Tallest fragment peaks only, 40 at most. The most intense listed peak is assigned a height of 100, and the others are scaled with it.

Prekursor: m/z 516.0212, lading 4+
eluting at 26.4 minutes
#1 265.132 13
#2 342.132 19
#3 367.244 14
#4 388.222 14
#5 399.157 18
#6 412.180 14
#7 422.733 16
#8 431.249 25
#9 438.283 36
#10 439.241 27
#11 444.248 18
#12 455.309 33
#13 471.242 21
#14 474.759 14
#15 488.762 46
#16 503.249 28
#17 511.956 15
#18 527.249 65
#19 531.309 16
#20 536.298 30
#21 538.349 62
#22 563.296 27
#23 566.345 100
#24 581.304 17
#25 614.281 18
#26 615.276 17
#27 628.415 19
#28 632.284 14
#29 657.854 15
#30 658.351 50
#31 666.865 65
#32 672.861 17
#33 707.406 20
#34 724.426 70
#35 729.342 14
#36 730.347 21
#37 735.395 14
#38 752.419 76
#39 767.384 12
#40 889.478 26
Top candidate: RPIAQWHSLKDPEDGKPS, very strong
Molecular formula: C91H141N27O28
Precursor error: +5.7 ppm
Cleavages seen: 10 of 17
Precursor neutral mass: 2060.056 Da
Order not shown by the fragments: R1-I3, L9-D11, G15-S18
Peak labels: 388.222 is y4, 503.249 is y5, 632.284 is y6, 729.342 is y7, 367.244 is b3, 438.283 is b4, 566.345 is b5, 752.419 is b6, 889.478 is b7, 488.762 is b8^2, 666.865 is b11^2, 614.281 is y6-18, 735.395 is b6-17, 536.298 is b9-18^2, 657.854 is b11-18^2, 658.351 is b11-17^2, 538.349 is a5, 724.426 is a6, 342.132 is internal DPE, 444.248 is internal SLKD, 527.249 is internal PEDGK

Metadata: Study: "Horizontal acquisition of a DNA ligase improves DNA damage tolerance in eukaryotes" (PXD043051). organism=Adineta vaga. Conditions of this sample: material: whole animal soluble protein extract. The proteins underwent trypsin digestion. Spectrometer: timsTOF Pro.